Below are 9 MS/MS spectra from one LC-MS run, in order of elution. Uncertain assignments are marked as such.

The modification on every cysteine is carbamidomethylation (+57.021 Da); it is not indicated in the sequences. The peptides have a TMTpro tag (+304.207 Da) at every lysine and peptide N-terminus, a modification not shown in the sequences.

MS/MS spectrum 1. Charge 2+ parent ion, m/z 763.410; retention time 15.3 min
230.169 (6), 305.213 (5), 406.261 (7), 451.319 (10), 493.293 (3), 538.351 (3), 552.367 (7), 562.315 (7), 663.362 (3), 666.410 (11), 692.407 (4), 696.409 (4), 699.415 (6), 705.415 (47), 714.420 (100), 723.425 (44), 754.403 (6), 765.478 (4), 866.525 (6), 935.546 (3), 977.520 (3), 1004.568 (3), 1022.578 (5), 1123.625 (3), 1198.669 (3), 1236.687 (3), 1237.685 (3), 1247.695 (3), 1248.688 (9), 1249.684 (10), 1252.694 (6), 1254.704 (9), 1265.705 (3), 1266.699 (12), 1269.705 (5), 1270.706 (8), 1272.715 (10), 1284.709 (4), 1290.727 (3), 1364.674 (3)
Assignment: TSS(ph)TVNTK
Assignment confidence: 0.95
Calculated monoisotopic mass: 1524.8046 Da
Protein: Sodium bicarbonate cotransporter 3 (SLC4A7, Q9Y6M7)
Location: 24-31
Labelled peaks: {"y1 +K": 451.32, "y2 +T": 552.37, "y3 +N": 666.41, "y4 +V": 765.48, "y5 +T": 866.53, "b1 +T": 406.26, "b2 +S": 493.29, "y6-H3PO4": 935.55, "y7-H3PO4": 1022.58, "b3-H3PO4": 562.32, "b4-H3PO4": 663.36, "b7-H3PO4": 977.52, "prec-H3PO4 2+": 714.42, "prec-H2O 2+": 754.40, "intact tag": 305.21}

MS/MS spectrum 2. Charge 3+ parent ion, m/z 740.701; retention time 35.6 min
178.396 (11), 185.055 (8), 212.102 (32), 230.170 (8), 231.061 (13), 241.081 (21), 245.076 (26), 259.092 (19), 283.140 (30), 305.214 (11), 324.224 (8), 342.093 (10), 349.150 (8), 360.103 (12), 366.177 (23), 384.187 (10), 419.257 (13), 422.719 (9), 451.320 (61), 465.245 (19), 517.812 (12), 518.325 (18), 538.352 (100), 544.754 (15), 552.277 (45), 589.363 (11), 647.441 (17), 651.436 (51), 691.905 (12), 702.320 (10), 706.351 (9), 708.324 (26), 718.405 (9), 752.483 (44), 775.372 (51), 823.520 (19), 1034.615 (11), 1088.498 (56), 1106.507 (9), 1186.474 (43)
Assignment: CSPGS(ph)PTDPNATLSK
Assignment confidence: 0.99
Calculated monoisotopic mass: 2219.0790 Da
Protein: Forkhead box protein J2 (FOXJ2, Q9P0K8)
Location: 42-56
Labelled peaks: {"y1 +K": 451.32, "y2 +S": 538.35, "y3 +L": 651.44, "y4 +T": 752.48, "y5 +A": 823.52, "y7 +PN": 1034.62, "y7 2+": 517.81, "b1 +C": 465.25, "b2 +S": 552.28, "b4 +PG": 706.35, "b8": 1186.47, "b5-H3PO4": 775.37, "b8-H3PO4": 1088.50, "internal PN": 212.10, "internal PNA": 283.14, "internal PNAT": 384.19, "intact tag": 305.21}

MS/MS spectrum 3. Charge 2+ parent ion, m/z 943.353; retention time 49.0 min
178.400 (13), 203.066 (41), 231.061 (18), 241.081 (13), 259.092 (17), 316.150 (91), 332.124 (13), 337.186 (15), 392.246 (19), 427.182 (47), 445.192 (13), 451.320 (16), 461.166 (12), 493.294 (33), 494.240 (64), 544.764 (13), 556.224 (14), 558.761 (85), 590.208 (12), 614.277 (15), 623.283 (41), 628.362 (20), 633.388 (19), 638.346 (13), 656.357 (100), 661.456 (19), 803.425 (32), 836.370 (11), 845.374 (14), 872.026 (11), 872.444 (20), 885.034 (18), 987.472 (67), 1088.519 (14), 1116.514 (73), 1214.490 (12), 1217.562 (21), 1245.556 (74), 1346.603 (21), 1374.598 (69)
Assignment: STYFS(ph)DEEELS(ph)D
Assignment confidence: 0.99
Calculated monoisotopic mass: 1884.6916 Da
Protein: Zinc finger CCHC-type and RNA-binding motif-containing protein 1 (ZCRB1, Q8TBF4)
Location: 206-217
Labelled peaks: {"b1 +S": 392.25, "b2 +T": 493.29, "b3 +Y": 656.36, "b4 +F": 803.43, "b7 +S(ph)DE": 1214.49, "y2-H3PO4": 203.07, "y3-H3PO4": 316.15, "y4-H3PO4": 445.19, "b3-H2O": 638.35, "b5-H3PO4": 872.44, "b6-H3PO4": 987.47, "b7-H3PO4": 1116.51, "b8-H3PO4": 1245.56, "b9-H3PO4": 1374.60, "a3": 628.36, "internal EE-H2O": 241.08, "internal EE": 259.09}

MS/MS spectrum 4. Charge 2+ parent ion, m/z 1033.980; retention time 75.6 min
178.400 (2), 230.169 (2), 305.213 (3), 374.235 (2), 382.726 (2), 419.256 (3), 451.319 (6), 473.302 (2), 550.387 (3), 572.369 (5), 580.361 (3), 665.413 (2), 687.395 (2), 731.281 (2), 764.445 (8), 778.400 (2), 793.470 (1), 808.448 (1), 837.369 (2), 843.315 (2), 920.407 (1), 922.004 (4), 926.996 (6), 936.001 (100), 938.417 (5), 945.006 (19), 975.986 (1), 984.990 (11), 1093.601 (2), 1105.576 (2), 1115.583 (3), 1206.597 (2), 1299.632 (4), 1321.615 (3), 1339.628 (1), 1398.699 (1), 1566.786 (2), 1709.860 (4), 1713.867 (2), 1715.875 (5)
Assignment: GS(ph)IT(ph)EYTAAEEK
Assignment confidence: 0.75
Other candidates: GSIT(ph)EYT(ph)AAEEK, probability 0.05
Labelled peaks (top candidate): {"y1 +K": 451.32, "y2 +E": 580.36, "y7": 1115.58, "prec-H3PO4 2+": 984.99, "intact tag": 305.21}

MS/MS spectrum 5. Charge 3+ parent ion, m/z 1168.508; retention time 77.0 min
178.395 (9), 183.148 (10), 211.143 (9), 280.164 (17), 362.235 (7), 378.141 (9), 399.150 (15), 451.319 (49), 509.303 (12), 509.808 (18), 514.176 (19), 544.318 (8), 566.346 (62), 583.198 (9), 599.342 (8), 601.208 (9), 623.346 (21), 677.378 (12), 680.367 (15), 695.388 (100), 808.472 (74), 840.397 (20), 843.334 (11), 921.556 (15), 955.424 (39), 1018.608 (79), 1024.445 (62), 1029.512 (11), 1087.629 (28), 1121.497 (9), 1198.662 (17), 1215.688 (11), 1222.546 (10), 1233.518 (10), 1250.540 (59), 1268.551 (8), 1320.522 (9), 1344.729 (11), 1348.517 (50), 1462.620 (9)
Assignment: GFNGCDS(ph)PEPDGEDSLEQS(ph)PLLEDK
Assignment confidence: 0.99
Calculated monoisotopic mass: 3502.5022 Da
Protein: Myocyte-specific enhancer factor 2D (MEF2D, Q14814)
Location: 92-116
Labelled peaks: {"y1 +K": 451.32, "y2 +D": 566.35, "y3 +E": 695.39, "y4 +L": 808.47, "y5 +L": 921.56, "y6 +P": 1018.61, "y6 2+": 509.81, "b1 +G": 362.24, "b2 +F": 509.30, "b3 +N": 623.35, "b4 +G": 680.37, "b5 +C": 840.40, "b6 +D": 955.42, "b9 +S(ph)PE": 1348.52, "y3-H2O": 677.38, "y7-H3PO4": 1087.63, "y7-H3PO4 2+": 544.32, "y8-H3PO4": 1215.69, "y9-H3PO4": 1344.73, "y16-H3PO4 2+": 1029.51, "b7-H3PO4": 1024.45, "b8-H3PO4": 1121.50, "b9-H3PO4": 1250.54, "b11-H3PO4": 1462.62, "a9": 1320.52, "internal PL-CO": 183.15, "internal PL": 211.14, "internal S(ph)PL": 378.14, "internal EPDG": 399.15, "internal PDGED": 514.18, "internal PDGEDS": 601.21}

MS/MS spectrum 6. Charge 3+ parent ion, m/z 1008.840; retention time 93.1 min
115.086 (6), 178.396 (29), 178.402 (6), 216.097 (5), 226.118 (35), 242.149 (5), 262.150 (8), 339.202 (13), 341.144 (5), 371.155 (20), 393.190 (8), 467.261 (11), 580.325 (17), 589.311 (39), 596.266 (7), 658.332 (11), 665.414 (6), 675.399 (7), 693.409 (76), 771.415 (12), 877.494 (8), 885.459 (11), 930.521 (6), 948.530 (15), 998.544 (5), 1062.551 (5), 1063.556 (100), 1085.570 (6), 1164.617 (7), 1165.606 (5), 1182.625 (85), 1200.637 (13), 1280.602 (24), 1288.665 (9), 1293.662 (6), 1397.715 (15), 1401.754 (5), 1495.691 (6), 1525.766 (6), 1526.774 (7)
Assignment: SSTLPSADPQLQSQPSLNLS(ph)PVMSR
Assignment confidence: 0.99
Calculated monoisotopic mass: 3023.4960 Da
Protein: Transcription factor E2F7 (E2F7, Q96AV8)
Location: 806-830
Labelled peaks: {"y2 +SR": 262.15, "y3 +M": 393.19, "y5 +PV": 589.31, "y11": 1280.60, "y13 +SQ": 1495.69, "b3 +SST": 580.33, "b4 +L": 693.41, "b6 +PS": 877.49, "b7 +A": 948.53, "b8 +D": 1063.56, "b10 +PQ": 1288.67, "b11 +L": 1401.75, "y6-H3PO4": 658.33, "y7-H3PO4": 771.42, "y8-H3PO4": 885.46, "y9-H3PO4": 998.54, "y10-H3PO4": 1085.57, "y11-H3PO4": 1182.63, "y13-H3PO4": 1397.72, "y14-H3PO4": 1525.77, "b4-H2O": 675.40, "b7-H2O": 930.52, "a4": 665.41, "internal QS": 216.10, "internal PQ": 226.12, "internal QL": 242.15, "internal PQL": 339.20, "internal DPQ": 341.14, "internal PSAD": 371.16, "internal PQLQ": 467.26, "internal PSADPQ": 596.27, "y14-H3PO4 isotope": 1526.77}

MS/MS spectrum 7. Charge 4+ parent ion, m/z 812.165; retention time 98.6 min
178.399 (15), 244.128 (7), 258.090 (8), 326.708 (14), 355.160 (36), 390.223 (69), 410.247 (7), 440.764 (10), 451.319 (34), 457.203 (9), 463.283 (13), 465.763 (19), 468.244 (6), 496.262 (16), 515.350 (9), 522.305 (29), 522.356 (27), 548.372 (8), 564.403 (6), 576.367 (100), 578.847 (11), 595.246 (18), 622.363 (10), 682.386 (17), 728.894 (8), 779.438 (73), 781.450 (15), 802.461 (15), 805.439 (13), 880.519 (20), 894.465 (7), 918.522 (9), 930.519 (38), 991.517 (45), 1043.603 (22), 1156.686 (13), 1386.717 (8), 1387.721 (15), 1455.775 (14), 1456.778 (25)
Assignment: SAIPEQIISSTLSS(ph)PSSNAPDPCAK
Assignment confidence: 0.45
Other candidates: SAIPEQIISSTLS(ph)SPSSNAPDPCAK, probability 0.10; SAIPEQIISS(ph)TLSSPSSNAPDPCAK, probability 0.10; SAIPEQIISSTLSSPS(ph)SNAPDPCAK, probability 0.10
Labelled peaks (top candidate): {"y1 +K": 451.32, "y2 +A": 522.36, "y3 +C": 682.39, "y4 +P": 779.44, "y4 2+": 390.22, "y5 +D": 894.47, "y6 +P": 991.52, "y6 2+": 496.26, "b2 +SA": 463.28, "b3 +I": 576.37, "b5 +PE": 802.46, "b6 +Q": 930.52, "b7 +I": 1043.60, "b8 +I": 1156.69, "a3": 548.37, "internal PC": 258.09, "internal PEQ": 355.16, "internal PSSNA": 457.20, "internal IPEQ": 468.24}

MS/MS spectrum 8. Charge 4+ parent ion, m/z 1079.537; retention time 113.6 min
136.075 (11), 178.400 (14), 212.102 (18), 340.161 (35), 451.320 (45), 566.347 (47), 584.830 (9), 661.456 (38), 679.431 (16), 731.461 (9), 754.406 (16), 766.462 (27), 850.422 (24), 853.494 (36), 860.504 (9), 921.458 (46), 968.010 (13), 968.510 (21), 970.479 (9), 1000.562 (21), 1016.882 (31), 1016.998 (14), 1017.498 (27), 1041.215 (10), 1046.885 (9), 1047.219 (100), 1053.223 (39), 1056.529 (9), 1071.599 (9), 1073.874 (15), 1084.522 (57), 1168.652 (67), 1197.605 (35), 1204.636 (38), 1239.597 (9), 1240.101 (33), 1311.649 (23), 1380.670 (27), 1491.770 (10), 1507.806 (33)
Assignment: TSQNDAYLNS(ph)PSLNFVTDNQTLPNQPAFSSIDK
Assignment confidence: 0.75
Other candidates: TSQNDAYLNSPS(ph)LNFVTDNQTLPNQPAFSSIDK, probability 0.10
Protein: Zinc finger protein 148 (ZNF148, Q9UQR1)
Location: 616-648
Labelled peaks (top candidate): {"y1 +K": 451.32, "y2 +D": 566.35, "y3 +I": 679.43, "y4 +S": 766.46, "y5 +S": 853.49, "y6 +F": 1000.56, "y7 +A": 1071.60, "y8 +P": 1168.65, "y8 2+": 584.83, "y11 +PNQ": 1507.81, "y11 2+": 754.41, "b5": 850.42, "b6 +A": 921.46, "b7 +Y": 1084.52, "b8 +L": 1197.61, "b9 +N": 1311.65, "b10-H3PO4": 1380.67, "a7": 1056.53, "internal PN": 212.10, "internal PNQ": 340.16, "imm Y": 136.08}

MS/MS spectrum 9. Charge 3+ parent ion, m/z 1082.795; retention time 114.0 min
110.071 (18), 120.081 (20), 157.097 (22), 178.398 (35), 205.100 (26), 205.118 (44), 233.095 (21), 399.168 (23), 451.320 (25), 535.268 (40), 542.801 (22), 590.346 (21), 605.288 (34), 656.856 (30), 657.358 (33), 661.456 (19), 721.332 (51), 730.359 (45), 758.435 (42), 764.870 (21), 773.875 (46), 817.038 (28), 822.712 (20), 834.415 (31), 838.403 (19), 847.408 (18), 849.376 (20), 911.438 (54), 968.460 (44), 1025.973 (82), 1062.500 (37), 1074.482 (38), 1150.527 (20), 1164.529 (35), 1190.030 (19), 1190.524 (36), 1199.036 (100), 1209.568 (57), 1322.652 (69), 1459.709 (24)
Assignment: DDGELGGNFLHSFQNDNYS(ph)PSMTMSV
Assignment confidence: 0.90
Other candidates: DDGELGGNFLHSFQNDNYSPS(ph)MTMSV, probability 0.05
Calculated monoisotopic mass: 3245.3644 Da
Protein: Single-stranded DNA-binding protein 3 (SSBP3, Q9BWW4)
Location: 363-388
Labelled peaks (top candidate): {"y2 +SV": 205.12, "b2 +DD": 535.27, "b4 +GE": 721.33, "b5 +L": 834.42, "b8 +GGN": 1062.50, "b9 +F": 1209.57, "b10 +L": 1322.65, "b11 +H": 1459.71, "b11 2+": 730.36, "b12 2+ +S": 773.88, "b13 2+ +F": 847.41, "b14 2+ +Q": 911.44, "b15 2+ +N": 968.46, "b16 2+ +D": 1025.97, "b18 2+ +NY": 1164.53, "b12-H2O 2+": 764.87, "b13-H2O 2+": 838.40, "b17-NH3 2+": 1074.48, "b19-H3PO4 2+": 1199.04, "internal MT-CO": 205.10, "internal MT": 233.10, "imm H": 110.07, "imm F": 120.08}

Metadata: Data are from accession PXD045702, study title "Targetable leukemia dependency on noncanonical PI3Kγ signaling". In terms of species, the sample is from Homo sapiens. The study examines the dependency of acute leukemia cells on noncanonical PI3Kγ signaling, including PAK1 as a substrate, and the effects of the PI3Kγ inhibitor eganelisib. These runs are two injections of one TMTpro-18plex multiplexed phosphopeptide-enriched sample, so the conditions are mixed within each run. The sample: extract: phosphopeptide enrichment (Fe-NTA). Proteins were digested with trypsin. For these measurements the instrument was Orbitrap Fusion Lumos and fragmentation was done by HCD.